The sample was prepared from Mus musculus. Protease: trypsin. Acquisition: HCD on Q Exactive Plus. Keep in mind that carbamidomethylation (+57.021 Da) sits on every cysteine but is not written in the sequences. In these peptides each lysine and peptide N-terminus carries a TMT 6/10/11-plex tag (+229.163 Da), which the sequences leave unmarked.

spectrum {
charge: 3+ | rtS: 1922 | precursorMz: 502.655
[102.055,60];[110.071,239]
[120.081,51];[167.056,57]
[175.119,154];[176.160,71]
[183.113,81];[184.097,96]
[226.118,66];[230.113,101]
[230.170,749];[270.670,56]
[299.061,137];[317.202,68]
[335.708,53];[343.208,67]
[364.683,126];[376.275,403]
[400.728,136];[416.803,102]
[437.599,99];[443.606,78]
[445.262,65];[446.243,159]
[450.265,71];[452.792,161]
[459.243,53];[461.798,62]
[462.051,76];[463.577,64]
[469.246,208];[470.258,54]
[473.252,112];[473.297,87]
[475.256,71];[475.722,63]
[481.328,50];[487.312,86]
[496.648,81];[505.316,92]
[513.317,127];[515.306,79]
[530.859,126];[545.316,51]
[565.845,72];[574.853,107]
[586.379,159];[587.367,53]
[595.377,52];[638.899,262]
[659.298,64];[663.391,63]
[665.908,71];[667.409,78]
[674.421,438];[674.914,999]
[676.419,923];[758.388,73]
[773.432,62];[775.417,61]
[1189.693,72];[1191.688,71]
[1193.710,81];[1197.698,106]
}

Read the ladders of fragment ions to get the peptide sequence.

Since the precursor at m/z 502.655 has charge 3+, its neutral mass is 1504.943 Da.

Beginning at a proton (1.007), read the b ions from the N-terminus:
b1 317.202: +316.195 = S with the terminal +229.16
b2 446.243: +129.041 = E
b3 545.316: +99.073 = V
b5 773.432: +228.116 = a gap (could be D + L/I, or E + V, in either order)
Between the last b ion and the whole peptide (MH+ - H2O): 714.51 = tentatively K(+229.16) + K(+229.16)

Result: SEV<228.116><714.51>, incomplete where a mass is shown.

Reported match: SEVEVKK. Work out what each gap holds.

228.116: EV, 228.111 by calculation
714.51: K[TMT6plex]K[TMT6plex], 714.516 by calculation
Whole peptide: calculated 1504.943 Da, measured 1504.943.

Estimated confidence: 99%
Explained peaks: Imm-E = 102.06 | tag ion = 230.17 | b1+ = 317.20 | y1+ = 376.28 | y3++ = 416.80 | b2+ = 446.24 | y4++ = 481.33 | p-H2O+++ = 496.65 | y5++ = 530.86 | b3+ = 545.32 | b6++ = 565.85 | y6-H2O++ = 586.38 | y6++ = 595.38 | b5+ = 773.43